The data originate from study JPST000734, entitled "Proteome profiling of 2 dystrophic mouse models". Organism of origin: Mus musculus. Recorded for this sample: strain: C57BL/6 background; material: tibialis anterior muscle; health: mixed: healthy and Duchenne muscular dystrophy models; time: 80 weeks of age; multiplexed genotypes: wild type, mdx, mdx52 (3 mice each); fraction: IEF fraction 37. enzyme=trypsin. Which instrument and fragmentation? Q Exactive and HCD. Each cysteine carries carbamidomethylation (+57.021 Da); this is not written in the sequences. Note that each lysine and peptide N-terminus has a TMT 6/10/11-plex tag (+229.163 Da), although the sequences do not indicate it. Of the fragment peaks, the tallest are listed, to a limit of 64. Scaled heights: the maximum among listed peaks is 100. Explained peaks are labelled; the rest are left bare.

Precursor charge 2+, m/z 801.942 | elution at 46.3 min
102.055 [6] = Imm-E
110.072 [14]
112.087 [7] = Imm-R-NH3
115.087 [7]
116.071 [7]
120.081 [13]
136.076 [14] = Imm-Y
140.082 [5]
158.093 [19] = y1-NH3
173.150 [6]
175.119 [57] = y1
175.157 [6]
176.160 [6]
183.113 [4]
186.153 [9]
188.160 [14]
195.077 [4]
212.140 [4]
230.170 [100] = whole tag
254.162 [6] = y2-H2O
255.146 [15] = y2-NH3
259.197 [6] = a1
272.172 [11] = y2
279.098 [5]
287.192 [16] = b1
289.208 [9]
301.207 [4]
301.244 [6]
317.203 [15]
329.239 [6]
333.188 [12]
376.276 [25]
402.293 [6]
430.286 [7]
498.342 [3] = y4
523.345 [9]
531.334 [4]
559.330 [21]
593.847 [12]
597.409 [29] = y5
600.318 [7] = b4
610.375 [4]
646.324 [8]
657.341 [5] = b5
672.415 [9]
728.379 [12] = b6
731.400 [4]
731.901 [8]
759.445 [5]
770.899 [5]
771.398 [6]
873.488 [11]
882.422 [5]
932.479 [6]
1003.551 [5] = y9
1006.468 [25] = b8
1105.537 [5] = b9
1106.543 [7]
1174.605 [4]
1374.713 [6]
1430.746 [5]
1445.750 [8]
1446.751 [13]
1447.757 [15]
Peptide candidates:
1. GPSEGAYDVILPR | 99%
Mods: only the fixed ones
Theoretical neutral mass: 1601.8616 Da
Bonds covered: 8 of 12
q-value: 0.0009
Organism: Mus musculus
Precursor neutral mass: 1601.869 Da
Residues the ladder does not order: P2-E4, Y7-D8